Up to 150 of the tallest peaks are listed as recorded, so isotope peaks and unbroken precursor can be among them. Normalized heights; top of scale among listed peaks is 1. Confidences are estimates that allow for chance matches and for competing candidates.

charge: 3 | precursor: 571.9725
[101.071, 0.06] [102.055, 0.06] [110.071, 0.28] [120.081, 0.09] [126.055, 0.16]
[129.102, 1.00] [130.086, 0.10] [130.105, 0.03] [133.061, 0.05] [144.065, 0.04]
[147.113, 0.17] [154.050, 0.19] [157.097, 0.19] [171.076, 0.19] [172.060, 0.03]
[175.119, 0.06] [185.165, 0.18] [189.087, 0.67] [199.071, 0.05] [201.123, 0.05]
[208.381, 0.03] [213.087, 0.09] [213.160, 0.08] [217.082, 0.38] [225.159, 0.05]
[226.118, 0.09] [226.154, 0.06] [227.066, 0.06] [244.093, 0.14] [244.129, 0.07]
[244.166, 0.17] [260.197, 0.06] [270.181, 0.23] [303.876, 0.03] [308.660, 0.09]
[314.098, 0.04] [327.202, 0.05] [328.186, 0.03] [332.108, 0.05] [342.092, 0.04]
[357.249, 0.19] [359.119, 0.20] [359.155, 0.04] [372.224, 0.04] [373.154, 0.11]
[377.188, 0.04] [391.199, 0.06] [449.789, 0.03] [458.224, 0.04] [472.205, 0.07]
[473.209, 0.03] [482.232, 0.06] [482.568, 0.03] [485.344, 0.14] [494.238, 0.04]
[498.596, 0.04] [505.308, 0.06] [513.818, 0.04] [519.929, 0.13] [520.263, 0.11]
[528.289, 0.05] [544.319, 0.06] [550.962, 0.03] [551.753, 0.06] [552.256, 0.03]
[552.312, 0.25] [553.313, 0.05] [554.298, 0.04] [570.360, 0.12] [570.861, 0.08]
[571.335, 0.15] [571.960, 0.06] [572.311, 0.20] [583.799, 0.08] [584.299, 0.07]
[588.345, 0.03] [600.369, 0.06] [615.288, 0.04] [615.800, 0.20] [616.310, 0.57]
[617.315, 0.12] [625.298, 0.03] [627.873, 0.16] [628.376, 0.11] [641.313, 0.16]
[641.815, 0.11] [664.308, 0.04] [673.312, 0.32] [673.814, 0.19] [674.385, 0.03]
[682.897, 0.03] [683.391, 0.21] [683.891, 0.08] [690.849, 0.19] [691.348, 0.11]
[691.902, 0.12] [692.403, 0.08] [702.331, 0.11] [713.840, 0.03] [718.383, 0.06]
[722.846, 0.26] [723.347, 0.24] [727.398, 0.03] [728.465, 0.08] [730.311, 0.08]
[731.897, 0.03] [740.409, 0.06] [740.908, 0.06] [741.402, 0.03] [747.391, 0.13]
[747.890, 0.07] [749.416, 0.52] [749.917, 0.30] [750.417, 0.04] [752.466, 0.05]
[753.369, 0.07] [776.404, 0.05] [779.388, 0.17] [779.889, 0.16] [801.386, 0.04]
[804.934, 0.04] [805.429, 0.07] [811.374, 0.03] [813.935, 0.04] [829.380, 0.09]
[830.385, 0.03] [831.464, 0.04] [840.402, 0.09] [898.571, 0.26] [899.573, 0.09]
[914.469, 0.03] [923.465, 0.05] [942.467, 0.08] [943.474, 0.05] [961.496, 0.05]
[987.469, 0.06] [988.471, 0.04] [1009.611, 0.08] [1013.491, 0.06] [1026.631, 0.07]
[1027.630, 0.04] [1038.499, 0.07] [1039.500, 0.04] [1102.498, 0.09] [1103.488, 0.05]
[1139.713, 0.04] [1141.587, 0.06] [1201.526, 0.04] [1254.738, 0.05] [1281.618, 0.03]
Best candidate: SEDQDLQGLKDKPLK [99%]
Mods: none
Elemental formula: C73H124N20O27
Calculated monoisotopic mass: 1712.8945 Da
Matched intensity: 40%
Backbone bonds with an ion: 13 of 14
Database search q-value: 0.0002
Protein match: Methyl-CpG-binding protein 2 (MECP2, P51608)
Residues: 13-27
Taxon: Homo sapiens
Observed mass: 1712.896 Da
Explained peaks:
147.113: y1
260.197: y2
357.249: y3
485.344: y4
600.369: y5
728.465: y6
898.571: y8
449.789: y8(2+)
1026.631: y9
513.818: y9(2+)
1139.713: y10
570.360: y10(2+)
1254.738: y11
627.873: y11(2+)
691.902: y12(2+)
749.416: y13(2+)
813.935: y14(2+)
217.082: b2
332.108: b3
615.288: b11(2+)
129.102: y1-H2O
130.086: y1-NH3
1009.611: y9-NH3
505.308: y9-NH3(2+)
682.897: y12-H2O(2+)
683.391: y12-NH3(2+)
740.409: y13-H2O(2+)
804.934: y14-H2O(2+)
805.429: y14-NH3(2+)
199.071: b2-H2O
314.098: b3-H2O
189.087: a2
359.119: internal-DQD
372.224: internal-KDK
472.205: internal-DQDL
101.071: Q immonium
102.055: E immonium
130.105: y1-H2O+i
473.209: internal-DQDL+i
570.861: y10(2+)+i
628.376: y11(2+)+i
683.891: y12-NH3(2+)+i
692.403: y12(2+)+i
740.908: y13-H2O(2+)+i
749.917: y13(2+)+i
750.417: y13(2+)+2i
899.573: y8+i
1027.630: y9+i
Probably mixed in: GVIVDKDFSHPQM(ox)PK, charge 3, m/z 571.96; its peaks: b2 157.097, y2 244.166, b3 270.181, y3 391.199, y5 616.310, b7 727.398, y6 753.369, y7 840.402, b9 961.496, y8 987.469, y9 1102.498

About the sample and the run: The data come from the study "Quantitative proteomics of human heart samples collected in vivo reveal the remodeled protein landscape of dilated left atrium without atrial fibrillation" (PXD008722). The origin of the sample is Homo sapiens. The proteins were cleaved with trypsin. Instrument = Q Exactive; fragmentation = HCD.